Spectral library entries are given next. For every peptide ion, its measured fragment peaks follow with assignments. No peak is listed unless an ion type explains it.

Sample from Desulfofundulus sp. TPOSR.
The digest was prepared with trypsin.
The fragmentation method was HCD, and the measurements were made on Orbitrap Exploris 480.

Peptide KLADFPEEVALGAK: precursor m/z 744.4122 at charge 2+
120.081 / 14 <F immonium>
129.103 / 100 <y1-H2O>
130.087 / 6 <y1-NH3>
147.113 / 12 <y1>
171.113 / 10 <int. VA>
185.128 / 7 <int. LA>
201.124 / 16 <y2-NH3>
218.149 / 7 <y2>
224.177 / 6 <b2-H2O>
242.187 / 9 <b2>
275.171 / 15 <y3>
313.225 / 8 <b3>
388.255 / 11 <y4>
428.249 / 18 <b4>
455.214 / 6 <int. PEEV>
457.259 / 7 <y9²⁺>
459.296 / 10 <y5>
575.309 / 15 <b5>
639.333 / 7 <int. PEEVAL>
735.403 / 6 <prec-H2O²⁺>
735.904 / 10 <prec-NH3²⁺>
913.500 / 63 <y9>
930.472 / 16 <b8>
1060.577 / 30 <y10>
1100.557 / 13 <b10>
1175.592 / 19 <y11>
1213.669 / 7 <b11>
1246.638 / 47 <y12>
1341.716 / 6 <b13>
1359.718 / 17 <y13>
Confidence in the match: very high

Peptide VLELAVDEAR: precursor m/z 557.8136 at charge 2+
102.056 / 6 <E immonium>
157.134 / 4 <int. LA-CO>
175.120 / 16 <y1>
185.131 / 4 <int. LA>
185.166 / 69 <a2>
213.161 / 51 <b2>
215.140 / 11 <int. LE-CO>
225.125 / 3 <int. LE-H2O>
243.134 / 14 <int. LE>
246.158 / 12 <y2>
314.172 / 5 <int. ELA>
342.204 / 26 <b3>
356.218 / 5 <int. LEL>
375.201 / 17 <y3>
413.240 / 5 <int. ELAV>
455.290 / 4 <b4>
490.227 / 23 <y4>
589.297 / 40 <y5>
660.334 / 79 <y6>
773.419 / 65 <y7>
884.453 / 12 <y8-H2O>
902.463 / 100 <y8>
Confidence in the match: very high